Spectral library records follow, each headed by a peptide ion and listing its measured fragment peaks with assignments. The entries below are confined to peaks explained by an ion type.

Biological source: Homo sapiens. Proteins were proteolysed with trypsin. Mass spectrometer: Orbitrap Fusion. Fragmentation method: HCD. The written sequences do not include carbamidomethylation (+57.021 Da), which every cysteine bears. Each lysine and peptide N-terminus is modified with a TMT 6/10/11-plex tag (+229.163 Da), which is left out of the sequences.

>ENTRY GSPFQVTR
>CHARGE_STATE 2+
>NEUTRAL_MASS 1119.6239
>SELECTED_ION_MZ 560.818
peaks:
120.080 207 (F immonium)
158.092 225 (y1-NH3)
175.118 830 (y1)
230.169 1000 (cleaved tag)
259.140 242 (y2-NH3)
259.196 66 (a1)
276.168 72 (y2)
287.191 156 (b1)
346.225 87 (a2)
373.185 169 (internal-PFQ)
374.225 488 (b2)
471.272 50 (b3)
503.292 65 (y4)
551.820 109 (precursor-H2O++)
590.346 211 (a4)
618.341 682 (b4)
730.382 68 (y6-NH3)
746.400 746 (b5)
845.465 120 (b6)
Confidence: 0.99